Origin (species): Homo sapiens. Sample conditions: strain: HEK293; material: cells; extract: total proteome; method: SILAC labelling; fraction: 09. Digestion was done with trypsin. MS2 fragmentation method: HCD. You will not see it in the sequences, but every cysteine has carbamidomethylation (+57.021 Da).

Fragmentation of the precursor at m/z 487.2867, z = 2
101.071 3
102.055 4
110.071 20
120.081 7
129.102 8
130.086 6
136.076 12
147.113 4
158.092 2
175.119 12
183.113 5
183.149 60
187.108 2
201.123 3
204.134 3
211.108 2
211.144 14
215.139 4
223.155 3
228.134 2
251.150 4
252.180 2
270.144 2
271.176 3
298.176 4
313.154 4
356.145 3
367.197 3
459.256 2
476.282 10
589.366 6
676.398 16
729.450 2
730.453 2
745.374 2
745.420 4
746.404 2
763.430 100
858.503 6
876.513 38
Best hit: PLSSLSTLR [very strong]
Elemental formula: C42H76N12O14; Calculated monoisotopic mass: 972.5604 Da; Precursor error: -1.6 ppm; Matched intensity: 75%; Bond coverage: 6 of 8; Measured neutral mass: 972.559 Da; Order taken from the database: S6-L8
Marked peaks:
y(1)-NH3+: 158.092
y(1)+: 175.119
int LS-H2O: 183.113
a(2)+: 183.149
int LS: 201.123
b(2)+: 211.144
int TL: 215.139
y(2)-NH3+: 271.176
b(3)+: 298.176
b(4)-H2O+: 367.197
y(4)-NH3+: 459.256
y(4)+: 476.282
y(5)+: 589.366
y(6)+: 676.398
y(7)-H2O+: 745.420
y(7)-NH3+: 746.404
y(7)+: 763.430
y(8)-H2O+: 858.503
y(8)+: 876.513